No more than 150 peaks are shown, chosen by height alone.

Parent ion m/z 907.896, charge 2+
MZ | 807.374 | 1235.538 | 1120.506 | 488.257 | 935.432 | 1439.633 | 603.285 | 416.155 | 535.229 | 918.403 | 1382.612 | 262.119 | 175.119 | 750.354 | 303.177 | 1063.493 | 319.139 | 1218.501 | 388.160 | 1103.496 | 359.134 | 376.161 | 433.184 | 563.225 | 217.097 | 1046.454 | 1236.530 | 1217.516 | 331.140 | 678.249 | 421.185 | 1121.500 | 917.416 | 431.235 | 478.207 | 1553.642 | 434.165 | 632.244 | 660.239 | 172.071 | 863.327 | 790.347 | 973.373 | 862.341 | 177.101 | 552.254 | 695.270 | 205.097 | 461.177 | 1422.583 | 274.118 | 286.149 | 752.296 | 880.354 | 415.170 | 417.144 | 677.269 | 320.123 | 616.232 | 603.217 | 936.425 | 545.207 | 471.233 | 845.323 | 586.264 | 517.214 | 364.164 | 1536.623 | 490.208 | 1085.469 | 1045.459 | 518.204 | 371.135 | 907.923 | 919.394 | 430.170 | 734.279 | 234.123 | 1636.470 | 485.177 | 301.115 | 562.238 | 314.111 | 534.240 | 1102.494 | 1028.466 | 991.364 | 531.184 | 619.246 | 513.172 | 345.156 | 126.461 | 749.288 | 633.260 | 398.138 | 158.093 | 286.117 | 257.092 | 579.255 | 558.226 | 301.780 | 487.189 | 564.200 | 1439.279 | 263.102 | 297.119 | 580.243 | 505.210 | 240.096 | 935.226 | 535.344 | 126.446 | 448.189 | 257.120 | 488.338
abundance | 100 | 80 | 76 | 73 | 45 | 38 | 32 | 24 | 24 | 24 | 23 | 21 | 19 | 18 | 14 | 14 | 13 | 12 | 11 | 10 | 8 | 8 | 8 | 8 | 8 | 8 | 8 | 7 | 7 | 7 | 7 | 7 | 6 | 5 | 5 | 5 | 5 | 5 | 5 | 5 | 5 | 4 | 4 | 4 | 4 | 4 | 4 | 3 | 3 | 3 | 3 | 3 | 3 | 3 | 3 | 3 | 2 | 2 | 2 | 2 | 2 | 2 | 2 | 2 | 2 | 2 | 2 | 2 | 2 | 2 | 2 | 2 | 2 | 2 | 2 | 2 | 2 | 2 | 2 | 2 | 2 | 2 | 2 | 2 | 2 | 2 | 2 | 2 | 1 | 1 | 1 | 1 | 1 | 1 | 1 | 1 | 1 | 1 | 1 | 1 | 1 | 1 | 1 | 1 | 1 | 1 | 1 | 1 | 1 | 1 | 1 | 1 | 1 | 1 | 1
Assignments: {"175.119": "y1", "303.177": "y2", "431.235": "y3", "488.257": "y4", "603.285": "y5", "750.354": "y6", "807.374": "y7", "935.432": "y8", "1063.493": "y9", "1120.506": "y10", "1235.538": "y11", "1382.612": "y12", "1439.633": "y13", "262.119": "b3", "376.161": "b4", "433.184": "b5", "580.243": "b6", "695.270": "b7", "752.296": "b8", "880.354": "b9", "158.093": "y1-NH3", "286.149": "y2-NH3", "471.233": "y4-NH3", "586.264": "y5-NH3", "790.347": "y7-NH3", "917.416": "y8-H2O", "918.403": "y8-NH3", "1046.454": "y9-NH3", "1102.494": "y10-H2O", "1103.496": "y10-NH3", "552.254": "y10-NH3++", "1217.516": "y11-H2O", "1218.501": "y11-NH3", "1422.583": "y13-NH3", "1536.623": "y14-NH3", "359.134": "b4-NH3", "415.170": "b5-H2O", "416.155": "b5-NH3", "562.238": "b6-H2O", "563.225": "b6-NH3", "677.269": "b7-H2O", "678.249": "b7-NH3", "734.279": "b8-H2O", "862.341": "b9-H2O", "863.327": "b9-NH3", "234.123": "a3", "172.071": "int. NG", "177.101": "int. GF-CO", "205.097": "int. GF", "263.102": "int. FD", "301.115": "int. DGQ", "319.139": "int. GFN", "320.123": "int. GFD", "434.165": "int. NGFD", "1121.500": "y10 iso1"}
Leading candidate: GGFNGFDGQQGFDGQQR
Confidence: 99%
Close rivals: n/a
Elemental formula: C77H107N25O27 | Monoisotopic mass: 1813.7768 Da | Matched intensity: 83% | Backbone bonds with an ion: 14 of 16 | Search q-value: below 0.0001 | From protein: RRM domain-containing protein (SMACR_07818, A0A8S8ZTG4) | Species: Sordaria macrospora | Observed mass: 1813.777 Da | Order not shown by the fragments: G1-F3

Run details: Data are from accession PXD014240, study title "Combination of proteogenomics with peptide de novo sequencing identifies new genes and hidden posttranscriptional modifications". Sample: Sordaria macrospora. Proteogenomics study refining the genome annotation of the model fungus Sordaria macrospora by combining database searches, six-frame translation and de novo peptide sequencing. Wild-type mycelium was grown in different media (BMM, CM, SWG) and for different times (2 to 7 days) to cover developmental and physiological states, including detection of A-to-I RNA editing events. Experimental condition: strain: R19027 (wild type); genotype: wild type; genome: PRJNA391581; material: mycelium; time: 7 days; medium: BMM liquid medium; method: trypsin digestion, pH 8. The protein sample was treated with trypsin for digestion.